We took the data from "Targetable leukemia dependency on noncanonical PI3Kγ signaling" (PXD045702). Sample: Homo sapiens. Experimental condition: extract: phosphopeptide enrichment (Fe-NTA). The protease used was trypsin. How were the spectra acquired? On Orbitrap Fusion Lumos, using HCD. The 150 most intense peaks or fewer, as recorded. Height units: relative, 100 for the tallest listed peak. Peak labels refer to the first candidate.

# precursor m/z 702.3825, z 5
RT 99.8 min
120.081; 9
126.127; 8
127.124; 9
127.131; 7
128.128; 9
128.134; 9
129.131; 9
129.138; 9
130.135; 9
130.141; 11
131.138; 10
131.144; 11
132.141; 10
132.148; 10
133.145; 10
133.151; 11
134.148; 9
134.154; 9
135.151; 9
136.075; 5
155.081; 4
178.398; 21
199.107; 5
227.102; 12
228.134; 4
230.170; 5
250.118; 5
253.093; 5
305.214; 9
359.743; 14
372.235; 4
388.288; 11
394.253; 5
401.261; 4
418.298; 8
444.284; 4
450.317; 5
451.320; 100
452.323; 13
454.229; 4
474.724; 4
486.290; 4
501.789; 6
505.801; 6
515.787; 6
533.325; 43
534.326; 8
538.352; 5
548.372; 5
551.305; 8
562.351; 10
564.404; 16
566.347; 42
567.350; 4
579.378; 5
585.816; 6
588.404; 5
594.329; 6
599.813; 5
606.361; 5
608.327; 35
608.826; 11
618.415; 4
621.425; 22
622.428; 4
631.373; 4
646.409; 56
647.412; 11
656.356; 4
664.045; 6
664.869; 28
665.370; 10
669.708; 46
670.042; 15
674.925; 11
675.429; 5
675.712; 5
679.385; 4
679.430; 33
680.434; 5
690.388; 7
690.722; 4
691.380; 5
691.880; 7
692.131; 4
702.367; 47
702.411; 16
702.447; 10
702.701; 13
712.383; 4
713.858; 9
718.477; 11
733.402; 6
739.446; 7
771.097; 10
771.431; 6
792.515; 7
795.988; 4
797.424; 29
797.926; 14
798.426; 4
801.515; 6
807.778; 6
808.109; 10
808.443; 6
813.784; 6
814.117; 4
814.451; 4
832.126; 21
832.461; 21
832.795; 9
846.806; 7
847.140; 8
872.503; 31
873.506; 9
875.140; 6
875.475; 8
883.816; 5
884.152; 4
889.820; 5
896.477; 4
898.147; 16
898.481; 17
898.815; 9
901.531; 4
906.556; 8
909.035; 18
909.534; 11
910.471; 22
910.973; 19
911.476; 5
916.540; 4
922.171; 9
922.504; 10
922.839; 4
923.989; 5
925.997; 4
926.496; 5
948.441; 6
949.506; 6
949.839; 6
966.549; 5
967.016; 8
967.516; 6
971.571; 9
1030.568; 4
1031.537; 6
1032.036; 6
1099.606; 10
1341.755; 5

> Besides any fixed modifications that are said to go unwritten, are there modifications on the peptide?
Modified: yes (a TMTpro tag on the N-terminus, a TMTpro tag on K16, phosphorylation on S18 and a TMTpro tag on K22).

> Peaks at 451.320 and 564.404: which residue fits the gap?
Observed difference: 113.084. Matching residue: leucine or isoleucine (L/I). Residue mass: 113.084.

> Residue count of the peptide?
It has 22 residues.

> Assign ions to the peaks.
451.320 [y1], 646.409 [b3], 533.325 [b2], 872.503 [b5], 797.424 [b11 2+], 910.471 [b13 2+], 621.425 [y3], 832.461 [b16 3+ isotope], 832.126 [b16 3+], 910.973 [b13 2+ isotope], 909.035 [y11-H3PO4 2+], 564.404 [y2], 359.743 [y4 2+], 797.926 [b11 2+ isotope], 452.323 [y1 isotope], 227.102 [int PE], 718.477 [y4], 130.141 [reporter], 674.925 [y7-H3PO4 2+], 133.151 [reporter], 647.412 [b3 isotope], 131.144 [reporter], 909.534 [y11-H3PO4 2+ isotope], 132.141 [reporter], 562.351 [int EK[TMTpro]], 133.145 [reporter], 131.138 [reporter], 132.148 [reporter], 1099.606 [y14-H3PO4 2+], 971.571 [b6], 873.506 [b5 isotope], 129.138 [reporter], 305.214 [tag ion], 129.131 [reporter], 135.151 [reporter], 128.128 [reporter], 134.154 [reporter], 127.124 [reporter], 134.148 [reporter], 130.135 [reporter], 128.134 [reporter], 832.795 [b16 3+ 2nd isotope], 534.326 [b2 isotope], 875.475 [b17 3+ isotope], 126.127 [reporter], 967.016 [b14 2+], 418.298 [b1], 739.446 [y8-H3PO4 2+], 127.131 [reporter], 875.140 [b17 3+], 949.506 [y11-NH3 2+], 1031.537 [b15 2+], 967.516 [b14 2+ isotope], 1032.036 [b15 2+ isotope], 199.107 [int PE-CO], 253.093 [int HD], 675.429 [y7-H3PO4 2+ isotope], 911.476 [b13 2+ 2nd isotope], 394.253 [y5-H3PO4 2+], 966.549 [y12-H3PO4 2+], 1341.755 [b9], 916.540 [y6-H3PO4], 1030.568 [int PELEK[TMTpro]E], 622.428 [y3 isotope], 618.415 [a3], 228.134 [int VQ], 155.081 [int PG], 454.229 [int PEVQ], 798.426 [b11 2+ 2nd isotope], 901.531 [int PELEK[TMTpro]], 795.988 [y9-H3PO4 2+]

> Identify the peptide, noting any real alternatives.
- [TMTpro]-IDLPEVQIEHDPELEK[TMTpro]ES[Phospho]PGLK[TMTpro] (confidence 0.99)

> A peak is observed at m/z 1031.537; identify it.
mz=1031.537; ion=b15 2+; description=the first 15 residues (IDLPEVQIEHDPELE), charge 2+

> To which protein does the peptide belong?
Zinc finger protein 638 (ZNF638, Q14966), residues 1083 to 1104.